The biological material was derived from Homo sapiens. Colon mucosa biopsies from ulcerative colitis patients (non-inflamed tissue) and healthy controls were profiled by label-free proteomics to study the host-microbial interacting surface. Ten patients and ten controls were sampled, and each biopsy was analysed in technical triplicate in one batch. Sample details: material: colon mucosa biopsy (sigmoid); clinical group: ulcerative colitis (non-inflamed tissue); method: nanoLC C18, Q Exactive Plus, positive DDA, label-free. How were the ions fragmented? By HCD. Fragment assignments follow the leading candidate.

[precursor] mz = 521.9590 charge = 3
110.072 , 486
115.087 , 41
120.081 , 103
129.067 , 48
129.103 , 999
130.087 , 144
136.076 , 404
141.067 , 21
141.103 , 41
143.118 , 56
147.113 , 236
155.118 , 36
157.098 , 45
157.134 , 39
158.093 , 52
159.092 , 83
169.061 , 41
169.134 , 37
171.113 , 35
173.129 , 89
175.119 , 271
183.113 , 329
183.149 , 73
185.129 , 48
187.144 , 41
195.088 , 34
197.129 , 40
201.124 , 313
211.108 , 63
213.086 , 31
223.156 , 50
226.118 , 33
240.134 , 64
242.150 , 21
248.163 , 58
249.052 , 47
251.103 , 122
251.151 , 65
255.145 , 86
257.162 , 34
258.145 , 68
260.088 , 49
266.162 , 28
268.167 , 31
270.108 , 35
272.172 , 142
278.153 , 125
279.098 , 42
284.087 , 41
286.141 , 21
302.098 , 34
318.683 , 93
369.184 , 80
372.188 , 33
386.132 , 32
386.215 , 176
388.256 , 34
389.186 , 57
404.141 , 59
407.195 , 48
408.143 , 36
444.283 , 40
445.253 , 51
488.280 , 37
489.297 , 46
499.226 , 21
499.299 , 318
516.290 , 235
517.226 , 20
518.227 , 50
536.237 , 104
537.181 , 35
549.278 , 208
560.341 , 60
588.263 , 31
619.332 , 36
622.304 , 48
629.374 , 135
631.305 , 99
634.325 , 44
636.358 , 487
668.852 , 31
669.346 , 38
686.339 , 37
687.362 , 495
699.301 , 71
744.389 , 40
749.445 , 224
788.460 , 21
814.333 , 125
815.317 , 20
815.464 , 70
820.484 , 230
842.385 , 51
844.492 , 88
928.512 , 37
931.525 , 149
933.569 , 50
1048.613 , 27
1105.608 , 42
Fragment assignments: {"175.119": "y1", "272.172": "y2", "386.215": "y3", "499.299": "y4", "636.358": "y5", "318.683": "y5(2+)", "749.445": "y6", "820.484": "y7", "933.569": "y8", "1105.608": "y10", "668.852": "y13(2+)", "631.305": "b7", "744.389": "b8", "928.512": "b10", "158.093": "y1-NH3", "255.145": "y2-NH3", "369.184": "y3-NH3", "619.332": "y5-NH3", "268.167": "b3-NH3", "260.088": "int(SGD)", "286.141": "int(GDI)", "110.072": "imm(H)"}
Candidates, best first:
  KVGSSGDIALHINPR (prob. 0.99)
Modified residues: none
Chemical formula: C67H114N22O21
Theoretical neutral mass: 1562.8529 Da
Share of listed intensity explained: 31%
Backbone bonds with an ion: 10 of 14
Order not shown by the fragments: K1-V2, G3-S5, G6-D7